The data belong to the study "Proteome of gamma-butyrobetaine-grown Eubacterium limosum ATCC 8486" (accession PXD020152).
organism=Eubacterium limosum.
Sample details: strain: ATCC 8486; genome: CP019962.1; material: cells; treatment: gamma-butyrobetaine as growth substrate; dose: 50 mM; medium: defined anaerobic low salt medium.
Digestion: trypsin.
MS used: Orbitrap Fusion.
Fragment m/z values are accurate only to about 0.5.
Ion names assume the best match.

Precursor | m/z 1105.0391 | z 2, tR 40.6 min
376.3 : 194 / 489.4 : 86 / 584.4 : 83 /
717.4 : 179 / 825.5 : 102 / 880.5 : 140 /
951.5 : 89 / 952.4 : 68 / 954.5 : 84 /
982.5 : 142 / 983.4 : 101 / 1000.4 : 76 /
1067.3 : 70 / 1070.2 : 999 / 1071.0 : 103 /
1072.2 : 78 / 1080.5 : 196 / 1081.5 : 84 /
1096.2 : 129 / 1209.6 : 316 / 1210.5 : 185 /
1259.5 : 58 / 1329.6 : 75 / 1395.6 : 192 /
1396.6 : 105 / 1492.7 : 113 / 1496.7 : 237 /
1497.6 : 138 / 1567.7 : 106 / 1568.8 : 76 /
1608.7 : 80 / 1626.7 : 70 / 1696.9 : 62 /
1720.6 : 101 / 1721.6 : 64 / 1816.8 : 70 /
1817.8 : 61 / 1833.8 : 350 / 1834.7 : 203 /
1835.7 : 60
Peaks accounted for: 376.3 is y3; 489.4 is y4; 584.4 is y5-H2O; 717.4 is y6; 880.5 is y7; 951.5 is y8; 952.4 is y8 iso1; 982.5 is b9-H2O; 1000.4 is b9; 1080.5 is y9; 1081.5 is y9 iso1; 1096.2 is precursor-H2O²⁺; 1209.6 is y10; 1210.5 is y10 iso1; 1329.6 is b12; 1395.6 is y11; 1396.6 is y11 iso1; 1492.7 is b13; 1496.7 is y12; 1497.6 is y12 iso1; 1567.7 is y13; 1568.8 is y13 iso1; 1696.9 is y14; 1720.6 is b15; 1721.6 is b15 iso1; 1816.8 is b16-NH3; 1817.8 is b16-NH3 iso1; 1833.8 is b16; 1834.7 is b16 iso1
Top hit: NGVLEEATWEEAYDLITQK, probability 99%
Formula: C98H149N23O35 | Calculated mass: 2208.0586 Da | Error: +2.3 ppm | Bond coverage: 11 of 18 | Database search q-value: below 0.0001 | Stretches of unproven order: N1-E5, D14-L15, T17-K19